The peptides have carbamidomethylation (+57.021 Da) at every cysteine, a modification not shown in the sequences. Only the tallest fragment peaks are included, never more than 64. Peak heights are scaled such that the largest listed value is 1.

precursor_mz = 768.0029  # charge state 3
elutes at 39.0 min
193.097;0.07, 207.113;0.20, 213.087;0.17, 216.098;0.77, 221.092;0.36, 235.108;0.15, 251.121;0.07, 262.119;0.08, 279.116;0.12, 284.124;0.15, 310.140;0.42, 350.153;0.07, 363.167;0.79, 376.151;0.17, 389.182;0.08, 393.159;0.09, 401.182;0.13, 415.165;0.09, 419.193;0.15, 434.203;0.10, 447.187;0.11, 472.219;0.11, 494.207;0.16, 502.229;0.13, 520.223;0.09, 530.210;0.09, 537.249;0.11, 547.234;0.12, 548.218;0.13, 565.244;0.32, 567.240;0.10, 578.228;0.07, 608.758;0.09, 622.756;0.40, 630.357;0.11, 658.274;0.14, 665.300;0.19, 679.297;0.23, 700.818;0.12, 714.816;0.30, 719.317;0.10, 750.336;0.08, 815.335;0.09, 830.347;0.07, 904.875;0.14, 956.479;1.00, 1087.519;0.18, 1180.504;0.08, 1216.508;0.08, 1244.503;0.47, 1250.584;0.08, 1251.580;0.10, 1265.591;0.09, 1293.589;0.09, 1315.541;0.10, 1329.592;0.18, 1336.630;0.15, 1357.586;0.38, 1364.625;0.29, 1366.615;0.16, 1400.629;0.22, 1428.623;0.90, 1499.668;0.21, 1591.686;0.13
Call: TNFMAPGM[Oxidation]EEDRPMGQIAYGA (prob. 45%); else TNFMAPGMEEDRPM[Oxidation]GQIAYGA (prob. 45%)
The peaks do not settle the modification site.
Protein match: NADH-ubiquinone oxidoreductase 78 kDa subunit, mitochondrial (CTHT_0005960, G0RYA1) | Residues: 730-750 | Protein's organism: Chaetomium thermophilum | Precursor neutral mass: 2300.987 Da
Annotation for the leading candidate: {"y3": 310.14, "b2": 216.10, "b3": 363.17, "b4": 494.21, "b5": 565.24, "b7": 719.32, "b16^2": 904.88, "b5-18": 547.23, "b5-17": 548.22, "b13-64": 1428.62, "a5": 537.25, "int FMA": 350.15, "int NFM": 393.16}

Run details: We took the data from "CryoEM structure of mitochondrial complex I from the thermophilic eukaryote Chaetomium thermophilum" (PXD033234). Sampled organism(s): Thermochaetoides thermophila. Purified complex I reduced with TCEP, alkylated with IAA, digested on S-Trap, C18 desalted; nanoLC on 50 cm C18 column, 45 min gradient, Orbitrap Fusion Lumos data-dependent HCD. Sample conditions: material: purified mitochondrial complex I. The protease used was trypsin. Tandem mass spectra were obtained on Orbitrap Fusion Lumos by means of HCD fragmentation.